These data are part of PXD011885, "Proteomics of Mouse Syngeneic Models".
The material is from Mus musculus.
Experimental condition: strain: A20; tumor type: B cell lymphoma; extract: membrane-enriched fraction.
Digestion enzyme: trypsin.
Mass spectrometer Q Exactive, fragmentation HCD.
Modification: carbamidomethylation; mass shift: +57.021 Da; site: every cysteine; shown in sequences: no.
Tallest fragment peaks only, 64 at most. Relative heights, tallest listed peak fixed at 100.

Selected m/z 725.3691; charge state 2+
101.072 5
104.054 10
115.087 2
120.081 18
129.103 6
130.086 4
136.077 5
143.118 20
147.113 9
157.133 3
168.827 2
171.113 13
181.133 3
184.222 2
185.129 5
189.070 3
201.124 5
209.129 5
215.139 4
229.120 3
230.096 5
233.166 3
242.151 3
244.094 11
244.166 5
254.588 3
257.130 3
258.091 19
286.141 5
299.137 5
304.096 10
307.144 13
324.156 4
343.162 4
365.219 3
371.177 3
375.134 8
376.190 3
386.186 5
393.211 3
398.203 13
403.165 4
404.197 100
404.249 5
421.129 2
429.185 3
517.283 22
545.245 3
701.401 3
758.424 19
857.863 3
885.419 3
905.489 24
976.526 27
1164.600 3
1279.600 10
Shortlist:
- VADGMAFGALLPCK - 0.99
PTMs: only the fixed ones
Formula: C64H104N16O18S2
Matched intensity: 79%
Organism: Mus musculus
Neutral mass: 1448.724 Da
Ions assigned:
* 104.054 = Imm-M
* 120.081 = Imm-F
* 129.103 = y1-18
* 130.086 = y1-17
* 143.118 = a2
* 147.113 = y1
* 157.133 = internal-AL-28
* 171.113 = b2
* 185.129 = internal-AL
* 189.070 = internal-GM
* 230.096 = internal-PC-28
* 242.151 = internal-GAL
* 244.094 = internal-ADG
* 258.091 = internal-PC
* 286.141 = b3
* 304.096 = internal-DGM
* 307.144 = y2
* 343.162 = b4
* 371.177 = internal-LPC
* 375.134 = internal-ADGM
* 386.186 = y3-18
* 404.197 = y3
* 517.283 = y4
* 545.245 = b6
* 701.401 = y6
* 758.424 = y7
* 905.489 = y8
* 976.526 = y9
* 1164.600 = y11
* 1279.600 = y12